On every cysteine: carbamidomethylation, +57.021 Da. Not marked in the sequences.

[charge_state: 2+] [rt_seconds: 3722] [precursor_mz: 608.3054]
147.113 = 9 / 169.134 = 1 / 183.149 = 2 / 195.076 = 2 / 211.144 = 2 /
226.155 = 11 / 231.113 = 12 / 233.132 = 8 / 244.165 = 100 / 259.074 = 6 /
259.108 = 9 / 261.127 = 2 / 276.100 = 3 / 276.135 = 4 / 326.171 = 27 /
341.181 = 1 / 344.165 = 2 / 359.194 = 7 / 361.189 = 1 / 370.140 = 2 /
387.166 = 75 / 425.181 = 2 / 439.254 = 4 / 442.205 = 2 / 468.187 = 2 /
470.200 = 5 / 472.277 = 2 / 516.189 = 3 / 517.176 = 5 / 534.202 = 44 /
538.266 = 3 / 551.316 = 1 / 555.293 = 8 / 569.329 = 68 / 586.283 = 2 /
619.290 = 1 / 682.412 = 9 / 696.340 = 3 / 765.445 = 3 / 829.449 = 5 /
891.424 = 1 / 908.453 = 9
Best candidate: [Gln->pyro-Glu]-QFQM[Oxidation]IPLDPK
Chance of being right: 0.99
Modifications: cyclisation to pyroglutamate on the N-terminus and oxidation on M4 | Elemental formula: C56H86N12O16S | Calculated mass: 1214.6005 Da | Intensity explained: 92% | Cleavages seen: 8 of 9 | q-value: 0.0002 | Protein: Thrombospondin-1 (Thbs1, Q80YQ1) | Species: Mus musculus | Residues the ladder does not order: Q1-F2
Annotated peaks: [(147.113, "y(1)+"), (183.149, "internal-IP-CO"), (211.144, "internal-IP"), (226.155, "y(2)-H2O+"), (231.113, "a(2)+"), (233.132, "internal-M[Oxidation]I-CO"), (244.165, "y(2)+"), (259.108, "b(2)+"), (261.127, "internal-M[Oxidation]I"), (276.100, "internal-QM[Oxidation]"), (276.135, "internal-FQ"), (326.171, "internal-PLD"), (341.181, "y(3)-H2O+"), (359.194, "y(3)+"), (370.140, "b(3)-NH3+"), (387.166, "b(3)+"), (439.254, "internal-IPLD"), (470.200, "b(4)-CH4SO+"), (472.277, "y(4)+"), (516.189, "b(4)-H2O+"), (517.176, "b(4)-NH3+"), (534.202, "b(4)+"), (551.316, "y(5)-H2O+"), (569.329, "y(5)+"), (682.412, "y(6)+"), (829.449, "y(7)+"), (908.453, "b(8)-CH4SO+")]

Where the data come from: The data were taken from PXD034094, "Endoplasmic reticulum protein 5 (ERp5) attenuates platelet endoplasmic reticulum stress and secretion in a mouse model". The sample material stems from Mus musculus. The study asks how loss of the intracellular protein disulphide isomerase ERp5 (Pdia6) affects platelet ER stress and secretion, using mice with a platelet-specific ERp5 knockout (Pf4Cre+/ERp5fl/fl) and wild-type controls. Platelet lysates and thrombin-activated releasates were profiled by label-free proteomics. Experimental condition: genotype: wild type; material: platelet releasate; treatment: thrombin 0.5 U/ml; time: 5 min; sex: male. Protein digestion was performed with trypsin. Spectra were acquired by HCD fragmentation; the instrument was Q Exactive HF.